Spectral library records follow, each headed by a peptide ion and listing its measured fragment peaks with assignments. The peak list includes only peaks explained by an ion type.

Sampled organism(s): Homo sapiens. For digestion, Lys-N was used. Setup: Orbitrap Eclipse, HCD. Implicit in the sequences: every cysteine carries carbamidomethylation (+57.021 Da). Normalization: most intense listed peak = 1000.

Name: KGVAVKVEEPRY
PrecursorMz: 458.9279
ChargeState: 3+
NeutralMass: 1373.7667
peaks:
129.113	144 [Imm-R]
136.076	289 [Imm-Y]
228.135	302 [internal GVA]
299.207	125 [internal AVK]
339.201	176 [b4-NH3+]
356.230	160 [b4+]
435.233	863 [y3+]
453.255	280 [prec-NH3+++]
455.298	261 [b5+]
460.747	282 [y7++]
510.285	111 [y8++]
545.799	135 [y9++]
583.385	190 [b6+]
595.330	129 [y10++]
623.841	512 [y11++]
693.317	1000 [y5+]
792.384	790 [y6+]
920.484	386 [y7+]
Confidence: almost certain